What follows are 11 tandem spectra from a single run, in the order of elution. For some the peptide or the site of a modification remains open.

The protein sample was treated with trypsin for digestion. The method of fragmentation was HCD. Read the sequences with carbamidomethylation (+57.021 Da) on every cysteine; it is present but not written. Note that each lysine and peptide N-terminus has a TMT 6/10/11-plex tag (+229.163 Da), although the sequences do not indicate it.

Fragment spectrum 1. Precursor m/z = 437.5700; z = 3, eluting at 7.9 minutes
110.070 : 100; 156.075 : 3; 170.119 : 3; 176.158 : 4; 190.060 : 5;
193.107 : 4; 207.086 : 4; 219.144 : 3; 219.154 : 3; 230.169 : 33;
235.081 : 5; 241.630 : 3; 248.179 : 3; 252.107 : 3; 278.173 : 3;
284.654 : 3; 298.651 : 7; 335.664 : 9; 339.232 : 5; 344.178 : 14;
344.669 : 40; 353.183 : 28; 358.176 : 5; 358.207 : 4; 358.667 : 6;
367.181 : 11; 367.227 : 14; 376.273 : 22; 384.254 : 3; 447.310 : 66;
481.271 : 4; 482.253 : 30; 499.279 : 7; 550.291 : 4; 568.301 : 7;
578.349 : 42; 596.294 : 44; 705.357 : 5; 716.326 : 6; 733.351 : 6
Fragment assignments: y1 at 376.273; y2 at 447.310; y3 at 578.349; y4 2+ at 358.207; b1 at 367.227; b2 at 482.253; b2 2+ at 241.630; b3 at 596.294; b3 2+ at 298.651; b4 at 733.351; b4 2+ at 367.181; b4-NH3 at 716.326; b4-H2O 2+ at 358.176; b4-NH3 2+ at 358.667; a1 at 339.232; a3 at 568.301; a4 at 705.357; int NH at 252.107; immonium H at 110.070; intact tag at 230.169
Best hit: HN(deam)NHMAK
Probability correct: 95%
Formula: C50[13C]8H93N15[15N]2O15S

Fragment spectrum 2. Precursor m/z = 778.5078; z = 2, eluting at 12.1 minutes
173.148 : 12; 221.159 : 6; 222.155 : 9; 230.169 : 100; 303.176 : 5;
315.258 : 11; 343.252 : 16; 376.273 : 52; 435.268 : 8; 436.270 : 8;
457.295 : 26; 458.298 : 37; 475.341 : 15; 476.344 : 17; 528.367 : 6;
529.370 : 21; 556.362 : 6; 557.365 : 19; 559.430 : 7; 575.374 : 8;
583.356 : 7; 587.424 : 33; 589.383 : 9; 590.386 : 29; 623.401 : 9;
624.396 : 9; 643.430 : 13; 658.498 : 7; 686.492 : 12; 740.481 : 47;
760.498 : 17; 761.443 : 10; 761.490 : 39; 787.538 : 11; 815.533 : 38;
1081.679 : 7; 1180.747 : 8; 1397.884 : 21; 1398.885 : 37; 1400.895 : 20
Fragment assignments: y1 at 376.273; y2 at 475.341; y4 at 643.430; y5 at 740.481; y6 2+ at 435.268; b1 at 587.424; b2 at 686.492; b3 at 815.533; y3-H2O at 528.367; a1 at 559.430; a2 at 658.498; a3 at 787.538; intact tag at 230.169; y3-H2O isotope at 529.370
Best hit: KVEPPAVK selected as M+1
Probability correct: 99%
Formula: C64[13C]12H130N13[15N]3O17

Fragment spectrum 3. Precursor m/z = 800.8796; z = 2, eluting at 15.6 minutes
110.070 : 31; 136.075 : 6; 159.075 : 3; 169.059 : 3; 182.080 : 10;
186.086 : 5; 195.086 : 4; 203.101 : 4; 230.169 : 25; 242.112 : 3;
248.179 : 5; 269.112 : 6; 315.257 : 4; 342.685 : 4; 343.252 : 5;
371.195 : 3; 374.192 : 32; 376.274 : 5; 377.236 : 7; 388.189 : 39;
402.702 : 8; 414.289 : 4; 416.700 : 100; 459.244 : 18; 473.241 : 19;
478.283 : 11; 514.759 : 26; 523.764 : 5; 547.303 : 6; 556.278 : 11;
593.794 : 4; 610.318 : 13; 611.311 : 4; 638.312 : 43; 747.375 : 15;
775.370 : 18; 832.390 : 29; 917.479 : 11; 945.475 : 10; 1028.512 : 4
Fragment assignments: y1 at 182.080; y2 at 269.112; b1 at 377.236; b2 at 478.283; b3 at 638.312; b4 at 775.370; b5 at 832.390; b6 at 945.475; b6 2+ at 473.241; b7 2+ at 523.764; b7-H2O at 1028.512; b7-H2O 2+ at 514.759; b9-H2O 2+ at 593.794; a3 at 610.318; a4 at 747.375; a6 at 917.479; int TG at 159.075; int GQ at 186.086; int HG at 195.086; int TT at 203.101; immonium H at 110.070; immonium Y at 136.075; intact tag at 230.169
Best hit: FTCHGLTTGQSY
Probability correct: 99%
Formula: C67[13C]4H106N17[15N]O22S | Specificity: one end was not made by the enzyme

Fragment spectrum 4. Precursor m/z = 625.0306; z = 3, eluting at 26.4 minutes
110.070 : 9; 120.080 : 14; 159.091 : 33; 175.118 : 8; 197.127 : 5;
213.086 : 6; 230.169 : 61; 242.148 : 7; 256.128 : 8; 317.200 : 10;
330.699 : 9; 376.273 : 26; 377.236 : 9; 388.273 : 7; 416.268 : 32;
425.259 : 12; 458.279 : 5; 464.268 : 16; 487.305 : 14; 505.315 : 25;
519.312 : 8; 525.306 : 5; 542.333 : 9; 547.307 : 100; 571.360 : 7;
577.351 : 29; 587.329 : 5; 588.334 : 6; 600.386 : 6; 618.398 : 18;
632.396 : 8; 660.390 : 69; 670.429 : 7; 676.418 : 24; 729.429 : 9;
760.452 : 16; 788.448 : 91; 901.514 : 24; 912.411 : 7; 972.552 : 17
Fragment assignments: y1 at 376.273; y2 at 505.315; y3 at 618.398; y4 at 729.429; y6 at 901.514; y7 at 972.552; b1 at 317.200; b2 at 416.268; b3 at 547.307; b4 at 660.390; b5 at 788.448; y2-H2O at 487.305; y3-H2O at 600.386; a2 at 388.273; a3 at 519.312; a4 at 632.396; a5 at 760.452; int TE(-h2o) at 213.086; int LQ at 242.148; intact tag at 230.169
Best hit: SVMLQIAATE(-h2o)LEK
Probability correct: 50%
Alternatives: SVMLQIAAT(-h2o)ELEK - 40%
The site of the modification is ambiguous.

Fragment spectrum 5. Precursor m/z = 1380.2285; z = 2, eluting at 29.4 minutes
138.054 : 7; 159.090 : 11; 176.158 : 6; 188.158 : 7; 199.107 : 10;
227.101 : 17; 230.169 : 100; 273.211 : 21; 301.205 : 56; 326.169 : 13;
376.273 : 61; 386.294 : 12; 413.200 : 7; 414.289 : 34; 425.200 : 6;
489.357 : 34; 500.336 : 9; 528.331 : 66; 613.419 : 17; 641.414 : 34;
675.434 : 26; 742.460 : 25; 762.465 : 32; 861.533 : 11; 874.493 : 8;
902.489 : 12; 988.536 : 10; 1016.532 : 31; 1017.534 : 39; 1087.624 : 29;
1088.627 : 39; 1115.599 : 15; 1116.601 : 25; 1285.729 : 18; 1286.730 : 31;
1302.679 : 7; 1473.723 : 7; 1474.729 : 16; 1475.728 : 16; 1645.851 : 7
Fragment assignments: y1 at 376.273; y2 at 489.357; y3 at 675.434; y4 at 762.465; y5 at 861.533; y7 at 1087.624; y9 at 1285.729; b1 at 301.205; b2 at 414.289; b3 at 528.331; b4 at 641.414; b5 at 742.460; b6 at 902.489; b7 at 1016.532; b8 at 1115.599; b11 at 1473.723; a1 at 273.211; a2 at 386.294; a3 at 500.336; a4 at 613.419; a6 at 874.493; a7 at 988.536; int PT at 199.107; int PE at 227.101; int PEV at 326.169; int PEVS at 413.200; int PTPE at 425.200; immonium W at 159.090; intact tag at 230.169; b7 isotope at 1017.534; y7 isotope at 1088.627; b8 isotope at 1116.601; y9 isotope at 1286.730; b11 isotope at 1474.729; b11 2nd isotope at 1475.728
Best hit: ALNLTCNVWGDPTPEVSWLK selected as M+1
Probability correct: 99%
Formula: C120[13C]8H198N28[15N]2O35S

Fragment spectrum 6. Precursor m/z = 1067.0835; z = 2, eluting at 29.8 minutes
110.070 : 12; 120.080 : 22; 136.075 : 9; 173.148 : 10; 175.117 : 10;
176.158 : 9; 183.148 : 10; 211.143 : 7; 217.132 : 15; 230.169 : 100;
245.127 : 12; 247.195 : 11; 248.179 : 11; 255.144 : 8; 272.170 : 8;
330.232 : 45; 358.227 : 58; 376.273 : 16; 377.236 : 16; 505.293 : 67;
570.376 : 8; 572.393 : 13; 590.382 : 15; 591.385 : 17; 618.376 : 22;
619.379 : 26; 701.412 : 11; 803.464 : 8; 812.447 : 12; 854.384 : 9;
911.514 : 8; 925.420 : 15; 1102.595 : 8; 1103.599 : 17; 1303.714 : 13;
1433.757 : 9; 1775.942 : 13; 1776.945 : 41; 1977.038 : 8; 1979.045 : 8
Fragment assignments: y1 at 175.117; y2 at 272.170; y10 at 1102.595; b1 at 358.227; b4 at 701.412; y2-NH3 at 255.144; b5-H2O at 812.447; a1 at 330.232; immonium F at 120.080; intact tag at 230.169; y10 isotope at 1103.599
Best hit: QPFVESLGPFTPAIFPR selected as M+1
Probability correct: 80%
Alternatives: QFPVESLGPFTPAIFPR selected as M+1 - 5%; other - 15%
The peaks leave doubt about the order of one residue pair.

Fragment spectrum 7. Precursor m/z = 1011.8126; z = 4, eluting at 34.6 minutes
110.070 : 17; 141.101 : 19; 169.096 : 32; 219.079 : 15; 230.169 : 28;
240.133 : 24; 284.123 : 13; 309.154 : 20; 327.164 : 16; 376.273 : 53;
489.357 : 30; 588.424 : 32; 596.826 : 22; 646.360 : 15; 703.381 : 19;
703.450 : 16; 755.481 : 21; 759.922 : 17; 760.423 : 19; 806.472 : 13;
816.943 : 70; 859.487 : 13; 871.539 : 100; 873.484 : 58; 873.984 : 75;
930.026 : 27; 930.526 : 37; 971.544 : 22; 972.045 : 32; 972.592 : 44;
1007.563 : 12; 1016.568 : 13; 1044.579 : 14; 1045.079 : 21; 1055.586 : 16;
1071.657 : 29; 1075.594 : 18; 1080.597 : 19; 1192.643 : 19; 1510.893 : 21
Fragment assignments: y1 at 376.273; y2 at 489.357; y3 at 588.424; y4 at 703.450; y6 at 871.539; y7 at 972.592; y8 at 1071.657; y13 at 1510.893; b5 at 755.481; b8 at 1055.586; b9 at 1192.643; b9 2+ at 596.826; b10 2+ at 646.360; b12 2+ at 703.381; b13 2+ at 759.922; b14 2+ at 816.943; b15 2+ at 873.484; b16 2+ at 930.026; b19 2+ at 1044.579; b17-H2O 2+ at 971.544; b17-NH3 2+ at 972.045; b18-NH3 2+ at 1007.563; int PA-CO at 141.101; int PA at 169.096; int AM(ox) at 219.079; int PAA at 240.133; int PAD at 284.123; int PAAS at 327.164; immonium H at 110.070; intact tag at 230.169; b13 2+ isotope at 760.423; b15 2+ isotope at 873.984; b16 2+ isotope at 930.526; b19 2+ isotope at 1045.079
Best hit: LLLADENGHVGGINLLTAGAM(ox)AGVPAASLVTPADVIK selected as M+1
Probability correct: 80%
Alternatives: other - 20%

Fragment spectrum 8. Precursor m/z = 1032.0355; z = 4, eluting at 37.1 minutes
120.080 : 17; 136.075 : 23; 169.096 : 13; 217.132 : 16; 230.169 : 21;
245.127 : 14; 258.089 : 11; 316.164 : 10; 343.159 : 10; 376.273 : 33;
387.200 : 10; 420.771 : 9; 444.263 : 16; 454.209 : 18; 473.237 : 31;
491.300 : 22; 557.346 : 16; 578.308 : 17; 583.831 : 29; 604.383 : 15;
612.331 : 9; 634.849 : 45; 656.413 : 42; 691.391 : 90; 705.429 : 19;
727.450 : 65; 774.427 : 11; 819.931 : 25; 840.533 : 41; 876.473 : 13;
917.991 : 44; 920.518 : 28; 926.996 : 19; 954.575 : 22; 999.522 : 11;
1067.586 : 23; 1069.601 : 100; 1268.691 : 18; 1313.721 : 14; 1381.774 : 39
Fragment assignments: y1 at 376.273; y2 at 491.300; y3 at 604.383; y4 at 705.429; y6 at 920.518; y7 at 1067.586; int PAF at 316.164; int PAFA at 387.200; immonium F at 120.080; immonium Y at 136.075; intact tag at 230.169
Best hit: SRSHNTDAALLPCISYPAFALDDEALFSQTLDK
Probability correct: 60%
Alternatives: other - 40%

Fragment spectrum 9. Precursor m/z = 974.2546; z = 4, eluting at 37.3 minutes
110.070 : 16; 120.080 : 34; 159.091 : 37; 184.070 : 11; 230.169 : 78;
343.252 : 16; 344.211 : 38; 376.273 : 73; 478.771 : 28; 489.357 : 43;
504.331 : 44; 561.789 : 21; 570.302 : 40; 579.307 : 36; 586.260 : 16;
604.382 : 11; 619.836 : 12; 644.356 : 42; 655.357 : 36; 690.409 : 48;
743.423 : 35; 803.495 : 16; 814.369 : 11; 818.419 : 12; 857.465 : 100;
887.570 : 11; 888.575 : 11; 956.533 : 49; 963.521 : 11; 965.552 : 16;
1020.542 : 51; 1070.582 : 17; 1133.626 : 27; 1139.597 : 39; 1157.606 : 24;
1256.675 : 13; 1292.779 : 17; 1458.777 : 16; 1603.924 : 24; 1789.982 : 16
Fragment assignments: y1 at 376.273; y2 at 504.331; y3 at 690.409; y4 at 803.495; y5 at 963.521; y6 at 1020.542; y7 at 1133.626; b1 at 343.252; b3 at 644.356; b4 at 743.423; b5 at 857.465; b6 at 956.533; b7 at 1070.582; b8 at 1157.606; b9 at 1256.675; b8-H2O at 1139.597; int PMGSNV at 586.260; immonium F at 120.080; immonium W at 159.091; intact tag at 230.169
Best hit: IWDVNVNSVVSTFPMGSNVLDQQLGCLWQK selected as M+1
Probability correct: 98%
Formula: C169[13C]8H276N42[15N]2O50S2

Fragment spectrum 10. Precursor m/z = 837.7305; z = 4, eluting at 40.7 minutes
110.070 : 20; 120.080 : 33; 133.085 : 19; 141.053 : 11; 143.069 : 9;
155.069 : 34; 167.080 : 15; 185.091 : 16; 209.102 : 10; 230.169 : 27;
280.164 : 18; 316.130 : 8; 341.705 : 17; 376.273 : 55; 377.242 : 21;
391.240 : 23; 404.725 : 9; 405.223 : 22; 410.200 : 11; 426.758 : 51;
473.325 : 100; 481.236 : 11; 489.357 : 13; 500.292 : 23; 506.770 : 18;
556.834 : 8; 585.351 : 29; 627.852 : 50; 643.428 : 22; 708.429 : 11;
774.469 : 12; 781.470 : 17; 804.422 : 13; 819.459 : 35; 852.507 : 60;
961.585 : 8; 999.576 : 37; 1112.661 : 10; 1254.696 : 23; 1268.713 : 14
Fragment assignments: y1 at 376.273; y2 at 473.325; y4 at 643.428; y5 at 774.469; y10 at 1254.696; y10 2+ at 627.852; b3 at 585.351; b5 at 781.470; b6 at 852.507; b7 at 999.576; b8 at 1112.661; b10-H2O at 1268.713; int PS-H2O at 167.080; int PS at 185.091; int PPTN at 410.200; int PPTNA at 481.236; immonium F at 120.080; intact tag at 230.169
Best hit: IQNPVAFLSSVLPSLPSIPPTNAMGLPK selected as M+1
Probability correct: 90%
Formula: C149[13C]8H258N34[15N]2O41S

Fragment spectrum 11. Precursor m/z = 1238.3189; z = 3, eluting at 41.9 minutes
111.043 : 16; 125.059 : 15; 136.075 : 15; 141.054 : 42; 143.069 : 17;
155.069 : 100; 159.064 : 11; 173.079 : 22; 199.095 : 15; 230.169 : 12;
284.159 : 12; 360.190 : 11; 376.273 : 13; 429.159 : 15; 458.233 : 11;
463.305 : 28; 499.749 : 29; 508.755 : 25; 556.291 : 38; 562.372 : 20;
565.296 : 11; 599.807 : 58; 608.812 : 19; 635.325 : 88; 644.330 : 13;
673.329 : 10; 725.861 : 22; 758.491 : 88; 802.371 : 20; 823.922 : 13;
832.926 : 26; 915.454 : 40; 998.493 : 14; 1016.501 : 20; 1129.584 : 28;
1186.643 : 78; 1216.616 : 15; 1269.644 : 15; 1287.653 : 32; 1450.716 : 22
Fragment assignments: y1 at 376.273; y2 at 463.305; y3 at 562.372; y5 at 758.491; y9 at 1186.643; b5 at 673.329; b6 at 802.371; b7 at 915.454; b8 at 1016.501; b9 at 1129.584; b10 at 1216.616; b11 at 1287.653; b12 at 1450.716; b8-H2O at 998.493; b11-H2O at 1269.644; int PDTD at 429.159; immonium Y at 136.075; intact tag at 230.169
Best hit: GGVDDEITLSAYITM(ox)ALLESSLPDTDPVVSK selected as M+2
Probability correct: 90%
Formula: C157[13C]8H270N34[15N]2O57S